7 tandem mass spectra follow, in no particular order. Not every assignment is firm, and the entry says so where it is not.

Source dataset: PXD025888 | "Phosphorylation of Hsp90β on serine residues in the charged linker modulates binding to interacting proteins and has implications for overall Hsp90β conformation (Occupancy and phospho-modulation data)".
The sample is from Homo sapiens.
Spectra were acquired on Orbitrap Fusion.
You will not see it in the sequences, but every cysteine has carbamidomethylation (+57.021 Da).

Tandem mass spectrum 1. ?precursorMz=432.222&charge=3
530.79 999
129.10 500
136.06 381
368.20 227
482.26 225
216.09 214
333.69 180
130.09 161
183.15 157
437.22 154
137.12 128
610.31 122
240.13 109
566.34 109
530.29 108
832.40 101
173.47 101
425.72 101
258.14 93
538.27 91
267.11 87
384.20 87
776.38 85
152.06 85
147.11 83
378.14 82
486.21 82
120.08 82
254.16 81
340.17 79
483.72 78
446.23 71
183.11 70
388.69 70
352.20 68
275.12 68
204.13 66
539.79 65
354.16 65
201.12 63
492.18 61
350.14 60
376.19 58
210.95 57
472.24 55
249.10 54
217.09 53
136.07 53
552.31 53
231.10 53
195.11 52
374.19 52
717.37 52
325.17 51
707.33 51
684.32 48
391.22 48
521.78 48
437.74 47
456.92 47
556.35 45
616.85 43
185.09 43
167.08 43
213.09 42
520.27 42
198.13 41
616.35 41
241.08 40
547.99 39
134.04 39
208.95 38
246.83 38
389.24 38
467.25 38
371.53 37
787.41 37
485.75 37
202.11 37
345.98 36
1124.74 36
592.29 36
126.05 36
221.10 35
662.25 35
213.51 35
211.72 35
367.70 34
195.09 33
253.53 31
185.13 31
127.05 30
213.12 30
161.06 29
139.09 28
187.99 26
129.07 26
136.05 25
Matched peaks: y1 +R[Label:13C(6)15N(4)] = 185.13 | y5^2 = 333.69 | y3-H2O^2 = 185.09 | y5-NH3^2 = 325.17 | y6-H3PO4^2 = 368.20 | y7-H3PO4^2 = 425.72 | y8-H3PO4^2 = 482.26 | y9-H3PO4^2 = 530.79 | b7-NH3^2 = 446.23
Leading candidate: K[Label:13C(6)15N(2)]PIDS[Phospho]LR[Label:13C(6)15N(4)]DSR[Label:13C(6)15N(4)]
How sure: 50%
Could also be: K[Label:13C(6)15N(2)]PIDSLR[Label:13C(6)15N(4)]DS[Phospho]R[Label:13C(6)15N(4)] 50%
Positional isomers that this scan does not fully resolve.

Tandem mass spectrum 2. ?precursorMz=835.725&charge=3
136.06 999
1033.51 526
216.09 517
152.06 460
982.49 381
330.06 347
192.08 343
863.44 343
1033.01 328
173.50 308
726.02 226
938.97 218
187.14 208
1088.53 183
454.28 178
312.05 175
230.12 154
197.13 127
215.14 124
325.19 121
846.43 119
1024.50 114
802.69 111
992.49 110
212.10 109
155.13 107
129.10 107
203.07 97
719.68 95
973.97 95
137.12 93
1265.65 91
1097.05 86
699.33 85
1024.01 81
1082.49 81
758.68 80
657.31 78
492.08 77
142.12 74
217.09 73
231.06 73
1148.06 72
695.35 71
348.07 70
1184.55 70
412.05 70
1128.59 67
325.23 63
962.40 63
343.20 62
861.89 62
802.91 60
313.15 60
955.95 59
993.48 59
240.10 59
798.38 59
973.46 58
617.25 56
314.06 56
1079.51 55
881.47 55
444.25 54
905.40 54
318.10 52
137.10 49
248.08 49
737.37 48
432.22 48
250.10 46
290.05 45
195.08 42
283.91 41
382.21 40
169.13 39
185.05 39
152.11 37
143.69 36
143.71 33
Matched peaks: y1 +K[Label:13C(6)15N(2)] = 155.13 | y3 +GI = 325.23 | y4 +E = 454.28 | b2 +LT = 215.14 | b3 +Q = 343.20 | b4 +T = 444.25 | y1-H2O = 137.12 | y7-H3PO4 = 695.35 | y9-H3PO4 = 863.44 | y9-H3PO4^2 = 432.22 | y10-H3PO4 = 992.49 | y11-H3PO4 = 1128.59 | y12-H3PO4 = 1265.65 | y15-H3PO4^2 = 802.91 | y16-H3PO4^2 = 846.43 | y18-H3PO4^2 = 938.97 | y19-H3PO4^2 = 982.49 | y20-H3PO4^2 = 1033.01 | b2-H2O = 197.13 | b3-H2O = 325.19 | b7-NH3 = 699.33 | a2 = 187.14 | y10-H3PO4 13C = 993.48 | y20-H3PO4^2 13C = 1033.51
Leading candidate: LTQTSGQSTHTHK[Label:13C(6)15N(2)]EPAS[Phospho]GDEGIK[Label:13C(6)15N(2)]
How sure: 99%
Calculated mass: 2504.1515 Da
Intensity explained: 35%

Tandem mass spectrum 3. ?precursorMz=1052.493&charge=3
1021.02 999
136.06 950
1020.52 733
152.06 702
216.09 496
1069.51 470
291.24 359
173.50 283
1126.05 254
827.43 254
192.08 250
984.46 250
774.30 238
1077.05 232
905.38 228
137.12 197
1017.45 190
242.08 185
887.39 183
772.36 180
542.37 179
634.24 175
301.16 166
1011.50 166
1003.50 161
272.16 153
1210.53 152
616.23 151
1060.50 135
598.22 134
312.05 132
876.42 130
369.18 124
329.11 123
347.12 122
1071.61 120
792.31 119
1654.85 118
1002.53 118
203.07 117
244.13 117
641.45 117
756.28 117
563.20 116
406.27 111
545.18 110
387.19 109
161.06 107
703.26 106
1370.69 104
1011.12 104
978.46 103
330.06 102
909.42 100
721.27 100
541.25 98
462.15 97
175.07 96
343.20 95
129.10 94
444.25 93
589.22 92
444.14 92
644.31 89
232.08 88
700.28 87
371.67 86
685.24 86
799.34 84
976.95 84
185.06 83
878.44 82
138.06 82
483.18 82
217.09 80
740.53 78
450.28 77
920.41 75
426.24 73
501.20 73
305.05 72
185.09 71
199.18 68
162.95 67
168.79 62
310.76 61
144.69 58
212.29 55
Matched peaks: y2 +K[Label:13C(6)15N(2)]K[Label:13C(6)15N(2)] = 291.24 | y3 +D = 406.27 | y4 +K[Label:13C(6)15N(2)] = 542.37 | y5 +V = 641.45 | y6 +V = 740.53 | y9 +DES = 1071.61 | y15^2 = 876.42 | y19^2 = 1069.51 | y20^2 +I = 1126.05 | b2 +DS = 203.07 | b4 +GS = 347.12 | b5 +D = 462.15 | b6 +T = 563.20 | b7 +A = 634.24 | b8 +S = 721.27 | b9 +A = 792.31 | b10 +I = 905.38 | y1-H2O = 137.12 | y12-H3PO4 = 1370.69 | y15-H3PO4^2 = 827.43 | y19-H3PO4^2 = 1020.52 | y19-H2O^2 = 1060.50 | y20-H3PO4^2 = 1077.05 | b2-H2O = 185.06 | b3-H2O = 242.08 | b4-H2O = 329.11 | b5-H2O = 444.14 | b6-H2O = 545.18 | b7-H2O = 616.23 | b8-H2O = 703.26 | b9-H2O = 774.30 | b10-H2O = 887.39 | a2 = 175.07 | SAI internal = 272.16 | ASAI internal = 343.20 | PSTT internal = 387.19 | VVK[Label:13C(6)15N(2)]D internal = 450.28 | y19-H3PO4^2 13C = 1021.02
Leading candidate: DSGSDTASAIIPSTTPSVDS[Phospho]DDESVVK[Label:13C(6)15N(2)]DK[Label:13C(6)15N(2)]K[Label:13C(6)15N(2)]
How sure: 60%
Could also be: DSGSDTASAIIPSTTPS[Phospho]VDSDDESVVK[Label:13C(6)15N(2)]DK[Label:13C(6)15N(2)]K[Label:13C(6)15N(2)] 30%; DSGSDTASAIIPSTTPSVDSDDES[Phospho]VVK[Label:13C(6)15N(2)]DK[Label:13C(6)15N(2)]K[Label:13C(6)15N(2)] 5%
Positional isomers that this scan does not fully resolve.

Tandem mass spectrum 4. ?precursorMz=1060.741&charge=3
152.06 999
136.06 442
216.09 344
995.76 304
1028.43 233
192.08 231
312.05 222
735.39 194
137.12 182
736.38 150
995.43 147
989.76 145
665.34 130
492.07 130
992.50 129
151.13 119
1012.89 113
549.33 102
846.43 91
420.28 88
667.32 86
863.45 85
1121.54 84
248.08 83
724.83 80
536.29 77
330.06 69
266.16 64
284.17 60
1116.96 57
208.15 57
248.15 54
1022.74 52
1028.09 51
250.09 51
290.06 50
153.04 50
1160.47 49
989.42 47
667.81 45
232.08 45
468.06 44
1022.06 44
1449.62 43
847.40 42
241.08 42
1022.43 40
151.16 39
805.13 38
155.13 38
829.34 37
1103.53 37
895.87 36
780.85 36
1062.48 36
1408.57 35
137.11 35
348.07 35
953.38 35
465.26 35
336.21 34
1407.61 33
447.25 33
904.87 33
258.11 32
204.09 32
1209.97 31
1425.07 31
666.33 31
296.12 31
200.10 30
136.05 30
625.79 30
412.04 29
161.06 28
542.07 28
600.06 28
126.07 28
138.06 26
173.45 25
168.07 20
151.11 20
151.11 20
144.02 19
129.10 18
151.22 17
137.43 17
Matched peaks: y1 +K[Label:13C(6)15N(2)] = 155.13 | y2 +E = 284.17 | y3 +K[Label:13C(6)15N(2)] = 420.28 | y4 +E = 549.33 | y6 +GE = 735.39 | y7 +Q = 863.45 | y8 +E = 992.50 | y9 +E = 1121.54 | y10^2 +E = 625.79 | y14^2 = 895.87 | y15^2 +D = 953.38 | b2 +K[Label:13C(6)15N(2)]A = 208.15 | b3 +Q = 336.21 | b4 +E = 465.26 | b5 +A = 536.29 | b6 +E = 665.34 | b7 +A = 736.38 | b10 +QS[Phospho]E = 1160.47 | y1-H2O = 137.12 | y2-H2O = 266.16 | y9-H2O = 1103.53 | y11-H3PO4^2 = 667.32 | y12-H3PO4^2 = 724.83 | y13-H2O^2 = 829.34 | b4-H2O = 447.25 | b8-H2O = 846.43 | b8-NH3 = 847.40 | b10-H3PO4 = 1062.48 | b13-H3PO4 = 1407.61 | p-H3PO4^3 = 1028.09 | y11-H3PO4^2 13C = 667.81
Leading candidate: K[Label:13C(6)15N(2)]AQEAEAQS[Phospho]EDDDEDT[Phospho]EEEQGEEK[Label:13C(6)15N(2)]EK[Label:13C(6)15N(2)]
How sure: 99%
Calculated mass: 3179.1927 Da
Intensity explained: 31%

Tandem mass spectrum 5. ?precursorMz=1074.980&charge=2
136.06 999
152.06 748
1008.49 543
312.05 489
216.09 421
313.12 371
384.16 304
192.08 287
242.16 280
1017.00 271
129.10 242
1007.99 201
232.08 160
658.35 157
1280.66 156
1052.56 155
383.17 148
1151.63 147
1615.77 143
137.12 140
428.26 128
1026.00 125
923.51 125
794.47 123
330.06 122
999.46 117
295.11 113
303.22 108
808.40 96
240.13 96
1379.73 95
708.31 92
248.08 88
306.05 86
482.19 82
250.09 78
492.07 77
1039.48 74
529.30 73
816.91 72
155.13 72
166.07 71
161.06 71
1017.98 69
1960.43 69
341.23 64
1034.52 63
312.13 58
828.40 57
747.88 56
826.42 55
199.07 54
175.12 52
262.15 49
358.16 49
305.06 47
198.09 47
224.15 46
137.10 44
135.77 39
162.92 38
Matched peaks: y1 +K[Label:13C(6)15N(2)] = 155.13 | y2 +S = 242.16 | y3 +V = 341.23 | y4 +S = 428.26 | y5 +T = 529.30 | y6 +E = 658.35 | y7 +K[Label:13C(6)15N(2)] = 794.47 | y8 +E = 923.51 | y9 +E = 1052.56 | y10 +V = 1151.63 | y11 +E = 1280.66 | y12 +V = 1379.73 | y13^2 +D = 747.88 | y1-H2O = 137.12 | y2-H2O = 224.15 | y9-H2O = 1034.52 | b2-H2O = 198.09 | b2-NH3 = 199.07 | b3-H2O = 312.13 | b3-NH3 = 313.12 | b4-H2O = 383.17 | b4-NH3 = 384.16 | b10-H3PO4 = 999.46 | p-H3PO4^2 = 1026.00 | EVE internal = 358.16
Leading candidate: QSNASS[Phospho]DVEVEEK[Label:13C(6)15N(2)]ETSVSK[Label:13C(6)15N(2)]
How sure: 70%
Could also be: QSNAS[Phospho]SDVEVEEK[Label:13C(6)15N(2)]ETSVSK[Label:13C(6)15N(2)] 30%
Positional isomers that this scan does not fully resolve.

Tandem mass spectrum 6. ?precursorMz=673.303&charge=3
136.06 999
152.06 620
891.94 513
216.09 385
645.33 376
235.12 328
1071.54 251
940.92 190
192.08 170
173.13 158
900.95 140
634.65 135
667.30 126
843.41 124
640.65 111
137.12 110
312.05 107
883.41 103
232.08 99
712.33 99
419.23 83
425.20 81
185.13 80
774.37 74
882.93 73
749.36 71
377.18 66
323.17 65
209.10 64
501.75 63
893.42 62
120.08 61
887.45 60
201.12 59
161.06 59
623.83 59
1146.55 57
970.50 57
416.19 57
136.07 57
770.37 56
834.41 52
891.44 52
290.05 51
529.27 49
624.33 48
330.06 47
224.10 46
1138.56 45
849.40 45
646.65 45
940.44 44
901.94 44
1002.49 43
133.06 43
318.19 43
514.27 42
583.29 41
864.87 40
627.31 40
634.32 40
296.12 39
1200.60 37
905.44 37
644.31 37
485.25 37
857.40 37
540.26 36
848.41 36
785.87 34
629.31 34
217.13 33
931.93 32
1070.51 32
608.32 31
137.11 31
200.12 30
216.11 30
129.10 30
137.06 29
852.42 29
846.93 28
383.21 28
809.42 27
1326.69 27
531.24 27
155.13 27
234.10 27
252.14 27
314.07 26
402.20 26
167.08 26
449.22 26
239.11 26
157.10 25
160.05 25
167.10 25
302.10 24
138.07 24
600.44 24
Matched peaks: y1 +R[Label:13C(6)15N(4)] = 185.13 | y3 +SF = 419.23 | y5 +PE = 645.33 | y5^2 = 323.17 | y6 +E = 774.37 | y7 +L = 887.45 | y9 +PS = 1071.54 | y10 +E = 1200.60 | y11^2 +S = 644.31 | y15^2 = 940.92 | b2 +HP = 235.12 | y3-NH3 = 402.20 | y5-H2O = 627.31 | y14-H3PO4^2 = 843.41 | y15-H3PO4^2 = 891.94 | y15-H2O^2 = 931.93 | b7-H3PO4 = 849.40 | b7-H3PO4^2 = 425.20 | b10-H3PO4 = 1146.55 | p-H3PO4^3 = 640.65 | p-H2O^3 = 667.30 | imm. F = 120.08 | imm. Y = 136.07
Leading candidate: HPS[Phospho]YR[Label:13C(6)15N(4)]SEPSLEPESFR[Label:13C(6)15N(4)]
How sure: 50%
Could also be: HPSYR[Label:13C(6)15N(4)]S[Phospho]EPSLEPESFR[Label:13C(6)15N(4)] 45%
Positional isomers that this scan does not fully resolve.

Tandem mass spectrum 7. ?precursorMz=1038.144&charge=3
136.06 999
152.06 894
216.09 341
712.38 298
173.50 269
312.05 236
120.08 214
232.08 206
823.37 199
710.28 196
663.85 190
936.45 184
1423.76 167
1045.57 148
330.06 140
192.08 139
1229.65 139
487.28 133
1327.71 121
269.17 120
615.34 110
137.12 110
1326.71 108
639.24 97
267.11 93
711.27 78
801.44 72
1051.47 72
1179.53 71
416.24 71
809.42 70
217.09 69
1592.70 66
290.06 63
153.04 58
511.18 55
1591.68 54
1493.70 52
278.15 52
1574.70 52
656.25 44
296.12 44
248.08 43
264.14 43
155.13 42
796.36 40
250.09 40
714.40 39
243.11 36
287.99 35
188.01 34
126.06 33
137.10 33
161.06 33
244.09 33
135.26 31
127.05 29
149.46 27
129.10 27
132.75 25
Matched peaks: y1 +K[Label:13C(6)15N(2)] = 155.13 | y2 +N = 269.17 | y3 +F = 416.24 | y4 +A = 487.28 | y5 +Q = 615.34 | y6 +V = 714.40 | y7 +S = 801.44 | y9 +PF = 1045.57 | y11 +PS = 1229.65 | y12 +P = 1326.71 | y12^2 = 663.85 | y13 +P = 1423.76 | y13^2 = 712.38 | b2 +HE = 267.11 | b4 +DE = 511.18 | b5 +Q = 639.24 | b6 +A = 710.28 | b7 +L = 823.37 | b8 +L = 936.45 | b9 +D = 1051.47 | b10 +Q = 1179.53 | y1-H2O = 137.12 | b14-H3PO4^2 = 796.36 | imm. F = 120.08 | b6 13C = 711.27 | y12 13C = 1327.71
Leading candidate: HEDEQALLDQNS[Phospho]QTPPPSPFSVQAFNK[Label:13C(6)15N(2)]
How sure: 70%
Could also be: HEDEQALLDQNSQT[Phospho]PPPSPFSVQAFNK[Label:13C(6)15N(2)] 30%
Positional isomers that this scan does not fully resolve.